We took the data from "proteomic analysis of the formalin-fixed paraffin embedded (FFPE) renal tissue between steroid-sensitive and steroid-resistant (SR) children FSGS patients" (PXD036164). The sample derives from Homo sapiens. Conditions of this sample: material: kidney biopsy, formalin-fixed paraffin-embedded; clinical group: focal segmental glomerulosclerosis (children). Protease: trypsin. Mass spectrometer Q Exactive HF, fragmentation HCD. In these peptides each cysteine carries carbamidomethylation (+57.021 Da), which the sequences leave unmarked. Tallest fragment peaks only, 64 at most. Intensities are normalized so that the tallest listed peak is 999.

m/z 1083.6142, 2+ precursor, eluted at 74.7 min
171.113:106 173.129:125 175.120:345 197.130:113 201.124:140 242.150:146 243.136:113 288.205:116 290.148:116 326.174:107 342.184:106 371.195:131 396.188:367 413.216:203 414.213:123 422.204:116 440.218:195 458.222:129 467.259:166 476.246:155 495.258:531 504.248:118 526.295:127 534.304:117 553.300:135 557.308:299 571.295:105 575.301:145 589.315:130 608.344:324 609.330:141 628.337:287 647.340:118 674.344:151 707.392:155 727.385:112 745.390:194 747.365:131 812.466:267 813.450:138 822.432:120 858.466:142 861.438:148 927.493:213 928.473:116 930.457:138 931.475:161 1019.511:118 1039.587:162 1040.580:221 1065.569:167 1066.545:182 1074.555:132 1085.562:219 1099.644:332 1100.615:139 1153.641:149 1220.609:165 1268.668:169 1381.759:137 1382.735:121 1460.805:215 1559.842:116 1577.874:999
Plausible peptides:
1. SISTSLPVLDLIDAIAPN(+0.98)AVR | 90%
PTMs: deamidation on N18
Elemental formula: C96H164N24O32
Calculated monoisotopic mass: 2165.1943 Da
Precursor error: +9.0 ppm
Share of listed intensity explained: 32%
Bond coverage: 11 of 20
Source protein: Plastin-1 (PLS1, Q14651)
Neutral mass: 2165.214 Da
Order not shown by the fragments: S1-I2, S3-L6, P7-V8, A14-I15, P17-V20
Assigned peaks: 173.129 (a_2), 175.120 (y_1), 201.124 (b_2), 371.195 (b_4-H2O), 458.222 (b_5-H2O), 557.308 (y_5), 589.315 (b_6), 628.337 (y_6), 812.466 (y_8), 927.493 (y_9), 1040.580 (y_10), 1153.641 (y_11), 1268.668 (y_12), 1381.759 (y_13), 1577.874 (y_15)